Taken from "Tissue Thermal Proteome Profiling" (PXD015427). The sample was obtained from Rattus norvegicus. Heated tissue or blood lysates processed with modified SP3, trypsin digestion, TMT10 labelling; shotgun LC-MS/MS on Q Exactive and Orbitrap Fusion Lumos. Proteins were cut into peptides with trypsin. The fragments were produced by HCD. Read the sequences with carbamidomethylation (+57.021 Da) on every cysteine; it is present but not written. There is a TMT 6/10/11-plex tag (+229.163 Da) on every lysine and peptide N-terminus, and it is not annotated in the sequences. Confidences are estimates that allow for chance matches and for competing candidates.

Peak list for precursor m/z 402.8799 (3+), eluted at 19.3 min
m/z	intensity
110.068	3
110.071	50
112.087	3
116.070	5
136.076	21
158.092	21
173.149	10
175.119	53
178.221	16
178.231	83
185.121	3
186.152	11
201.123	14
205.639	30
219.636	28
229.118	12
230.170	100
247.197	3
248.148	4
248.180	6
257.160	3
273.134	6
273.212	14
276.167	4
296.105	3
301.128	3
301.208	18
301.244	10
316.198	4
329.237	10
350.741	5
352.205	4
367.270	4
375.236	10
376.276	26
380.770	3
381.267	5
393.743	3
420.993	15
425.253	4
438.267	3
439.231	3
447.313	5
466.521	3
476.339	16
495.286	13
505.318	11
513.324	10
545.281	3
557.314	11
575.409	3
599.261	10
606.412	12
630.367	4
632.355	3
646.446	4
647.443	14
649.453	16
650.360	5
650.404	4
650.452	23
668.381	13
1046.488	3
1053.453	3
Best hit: AHGLCYTR (confidence 0.99)
Explained intensity: 42%
Cleavages seen: 7 of 7
Protein match: Pyruvate dehydrogenase E1 component subunit alpha, testis-specific form, mitochondrial (Pdha2, Q06437)
Protein positions: 121-128
Precursor neutral mass: 1205.618 Da
Stretches of unproven order: none
Ion assignments: tag ion (230.170), y1 (175.119), imm H (110.071), b2^2 (219.636), imm Y (136.076), y1-17 (158.092), b1 (301.208), a1 (273.212), b3 (495.286), y4 (599.261), b3^2 (248.148), y2 (276.167), imm R-17 (112.087), y3 (439.231), b2 (438.267)